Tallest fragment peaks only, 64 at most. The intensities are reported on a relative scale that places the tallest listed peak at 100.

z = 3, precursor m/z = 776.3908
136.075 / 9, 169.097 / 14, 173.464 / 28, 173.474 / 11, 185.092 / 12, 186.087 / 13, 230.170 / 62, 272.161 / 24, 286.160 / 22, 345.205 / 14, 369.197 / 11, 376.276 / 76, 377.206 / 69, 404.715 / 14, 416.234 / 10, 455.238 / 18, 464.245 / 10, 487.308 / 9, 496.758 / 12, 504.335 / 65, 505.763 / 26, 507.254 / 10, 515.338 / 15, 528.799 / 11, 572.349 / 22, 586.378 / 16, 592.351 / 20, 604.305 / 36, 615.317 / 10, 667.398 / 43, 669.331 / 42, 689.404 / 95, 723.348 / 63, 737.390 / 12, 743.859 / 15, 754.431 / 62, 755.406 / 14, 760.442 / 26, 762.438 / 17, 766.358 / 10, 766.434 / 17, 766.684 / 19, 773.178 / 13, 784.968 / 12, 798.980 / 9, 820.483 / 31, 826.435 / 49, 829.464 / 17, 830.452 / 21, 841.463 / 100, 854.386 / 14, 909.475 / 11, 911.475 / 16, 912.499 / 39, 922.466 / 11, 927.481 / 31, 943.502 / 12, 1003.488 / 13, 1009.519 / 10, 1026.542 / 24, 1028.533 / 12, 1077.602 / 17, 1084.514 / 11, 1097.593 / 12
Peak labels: [(376.276, "y1 +K(+229.16)"), (504.335, "y2 +Q"), (667.398, "y3 +Y"), (754.431, "y4 +S"), (841.463, "y5 +S"), (912.499, "y6 +A"), (1026.542, "y7 +N"), (377.206, "b1 +(+229.16)-M(+15.99)"), (826.435, "b6"), (927.481, "b7 +T"), (1028.533, "b8 +T"), (487.308, "y2-17"), (1009.519, "y7-17"), (737.390, "b5-18"), (762.438, "b6-64"), (909.475, "b7-18"), (185.092, "internal PS"), (186.087, "internal AN"), (136.075, "immonium Y"), (230.170, "cleaved tag")]
Top hit: (+229.16)-M(+15.99)PPPSATTSDANASSYQK(+229.16)
Estimated confidence: 0.99
Modifications: a TMT 6/10/11-plex tag on the N-terminus, oxidation on M1 and a TMT 6/10/11-plex tag on K18
Theoretical neutral mass: 2326.1517 Da
Mass error: -0.5 ppm
Explained intensity: 46%
Backbone bonds with an ion: 11 of 17
Protein match: Putative RNA binding protein (CTHT_0014730, G0S1T3)
Taxon: Chaetomium thermophilum
Precursor neutral mass: 2326.151 Da

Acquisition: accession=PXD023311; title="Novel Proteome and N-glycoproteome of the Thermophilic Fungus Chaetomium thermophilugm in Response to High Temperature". Sample from Thermochaetoides thermophila. Experimental condition: strain: CGMCC 3.17990; material: mycelium; medium: CCM medium; time: 3 days growth; temperature: 30, 50 and 55 °C mixed in one TMT set; fraction: 2. Protein digestion was performed with trypsin. Setup: Q Exactive Plus, HCD.